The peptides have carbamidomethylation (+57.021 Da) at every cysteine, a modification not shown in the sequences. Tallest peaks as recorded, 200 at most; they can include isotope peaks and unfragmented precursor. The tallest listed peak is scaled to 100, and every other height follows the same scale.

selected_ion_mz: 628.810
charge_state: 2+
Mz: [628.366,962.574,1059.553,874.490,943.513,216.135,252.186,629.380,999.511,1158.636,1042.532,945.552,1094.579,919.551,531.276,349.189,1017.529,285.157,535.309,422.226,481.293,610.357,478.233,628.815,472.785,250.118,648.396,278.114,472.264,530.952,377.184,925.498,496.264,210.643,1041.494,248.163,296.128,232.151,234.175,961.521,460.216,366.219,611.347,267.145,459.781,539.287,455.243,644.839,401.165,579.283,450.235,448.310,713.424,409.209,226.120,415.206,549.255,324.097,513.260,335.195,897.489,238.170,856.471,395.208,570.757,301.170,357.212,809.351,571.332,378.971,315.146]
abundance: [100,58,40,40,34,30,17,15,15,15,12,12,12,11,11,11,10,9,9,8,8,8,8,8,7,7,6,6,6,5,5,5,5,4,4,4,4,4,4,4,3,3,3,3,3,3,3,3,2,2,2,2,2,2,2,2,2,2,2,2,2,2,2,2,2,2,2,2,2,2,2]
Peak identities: 248.163 [y2 +TK], 335.195 [y3 +S], 422.226 [y4 +S], 535.309 [y5 +L], 648.396 [y6 +I], 874.490 [y8 +PE], 1041.494 [y9 +S(ph)], 216.135 [b2 +SK], 856.471 [y8-H2O], 943.513 [y9-H3PO4], 472.264 [y9-H3PO4 2+], 285.157 [b3-H3PO4], 628.815 [precursor 2+]
Candidate: SKS(ph)PEILSSTK (0.99)
Mods: phosphorylation on S3
Theoretical neutral mass: 1255.6061 Da
Explained intensity: 25%
Cleavages seen: 7 of 10
Taxon: Homo sapiens
Observed mass: 1255.605 Da

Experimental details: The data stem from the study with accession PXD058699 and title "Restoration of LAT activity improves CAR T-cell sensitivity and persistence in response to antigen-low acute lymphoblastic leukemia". The origin of the sample is Homo sapiens. Proteolysis: trypsin. The mass spectrometer used for acquisition was Q Exactive HF-X. The peak lists were processed by MaxQuant, which moves fragments of known charge to their 1+ m/z.